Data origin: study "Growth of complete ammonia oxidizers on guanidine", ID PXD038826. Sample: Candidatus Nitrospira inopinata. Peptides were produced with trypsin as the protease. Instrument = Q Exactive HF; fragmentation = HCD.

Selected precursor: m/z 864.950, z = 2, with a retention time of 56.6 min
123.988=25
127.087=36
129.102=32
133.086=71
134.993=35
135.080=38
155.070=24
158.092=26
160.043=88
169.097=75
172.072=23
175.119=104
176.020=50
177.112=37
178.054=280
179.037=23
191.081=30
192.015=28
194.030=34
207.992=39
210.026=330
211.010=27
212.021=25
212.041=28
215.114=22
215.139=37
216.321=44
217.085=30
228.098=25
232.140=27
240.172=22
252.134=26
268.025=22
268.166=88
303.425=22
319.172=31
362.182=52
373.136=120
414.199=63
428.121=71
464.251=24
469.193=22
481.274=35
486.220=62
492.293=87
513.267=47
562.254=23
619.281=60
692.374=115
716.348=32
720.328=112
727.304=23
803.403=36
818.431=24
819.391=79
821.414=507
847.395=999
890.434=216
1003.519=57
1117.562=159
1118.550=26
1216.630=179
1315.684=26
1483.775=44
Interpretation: [Carbamyl]-TTPAVVNIAVTGGGESGR (very likely)
PTMs: carbamylation on the N-terminus
Elemental formula: C71H121N23O27
Calculated mass: 1727.8802 Da
Share of listed intensity explained: 27%
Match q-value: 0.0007
Residues whose order the peaks leave open: T1-T2, P3-A4, G13-E15
Labelled peaks:
175.119 → y1+
232.140 → y2+
319.172 → y3+
562.254 → y6+
619.281 → y7+
720.328 → y8+
819.391 → y9+
890.434 → y10+
1003.519 → y11+
1117.562 → y12+
1216.630 → y13+
1483.775 → y16+
414.199 → b4+
513.267 → b5+
158.092 → y1-NH3+
215.114 → y2-NH3+
228.098 → b2-H2O+
172.072 → int(GGG)
268.166 → int(PAV)
481.274 → int(PAVVN)